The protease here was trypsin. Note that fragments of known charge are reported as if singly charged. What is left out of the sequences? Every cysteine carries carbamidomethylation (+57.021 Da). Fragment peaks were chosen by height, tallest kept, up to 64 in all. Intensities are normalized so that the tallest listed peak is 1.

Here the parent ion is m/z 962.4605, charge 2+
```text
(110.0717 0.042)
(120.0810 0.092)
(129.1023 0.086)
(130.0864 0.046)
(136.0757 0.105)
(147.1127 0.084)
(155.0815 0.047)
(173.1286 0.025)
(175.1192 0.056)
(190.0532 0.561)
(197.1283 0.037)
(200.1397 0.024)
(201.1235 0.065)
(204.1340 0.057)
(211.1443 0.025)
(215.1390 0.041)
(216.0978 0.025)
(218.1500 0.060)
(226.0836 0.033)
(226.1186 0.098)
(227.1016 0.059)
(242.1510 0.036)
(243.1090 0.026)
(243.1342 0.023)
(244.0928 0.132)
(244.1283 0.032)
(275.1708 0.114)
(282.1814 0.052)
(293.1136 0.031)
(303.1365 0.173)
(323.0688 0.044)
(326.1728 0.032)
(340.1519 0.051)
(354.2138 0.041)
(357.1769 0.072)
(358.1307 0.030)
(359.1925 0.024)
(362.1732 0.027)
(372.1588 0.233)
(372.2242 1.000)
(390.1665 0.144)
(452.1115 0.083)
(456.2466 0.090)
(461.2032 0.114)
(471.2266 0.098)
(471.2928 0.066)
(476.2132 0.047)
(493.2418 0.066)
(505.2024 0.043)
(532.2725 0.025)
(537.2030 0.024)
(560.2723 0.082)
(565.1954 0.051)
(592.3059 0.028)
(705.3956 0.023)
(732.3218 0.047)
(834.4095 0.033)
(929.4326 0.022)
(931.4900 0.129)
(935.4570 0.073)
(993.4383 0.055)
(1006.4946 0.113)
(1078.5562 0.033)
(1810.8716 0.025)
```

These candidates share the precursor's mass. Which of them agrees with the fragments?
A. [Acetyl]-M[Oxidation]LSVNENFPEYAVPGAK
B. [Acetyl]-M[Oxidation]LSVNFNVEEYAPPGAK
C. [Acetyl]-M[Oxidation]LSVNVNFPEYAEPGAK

A - [Acetyl]-M[Oxidation]LSVNENFPEYAVPGAK.

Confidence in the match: 0.99
Ions assigned:
y1 147.11
y2 218.15
y3 275.17
y4 372.22
y5 471.29
y7 705.40
y9 931.49
y10 1078.56
b1 190.05
b2 303.14
b3 390.17
b6 732.32
b8 993.44
y1-H2O 129.10
y1-NH3 130.09
y2-H2O 200.14
y2-NH3 201.12
y4-H2O 354.21
b3-CH4SO 326.17
b3-H2O 372.16
b4-H2O 471.23
b8-CH4SO 929.43
a3 362.17
internal PG 155.08
internal VP 197.13
internal NE-CO 216.10
internal NE-H2O 226.08
internal PGA 226.12
internal PE 227.10
internal NE 244.09
internal EY 293.11
internal PEYA 461.20
internal NENF 505.20
internal PEYAV 560.27
imm(F) 120.08
imm(Y) 136.08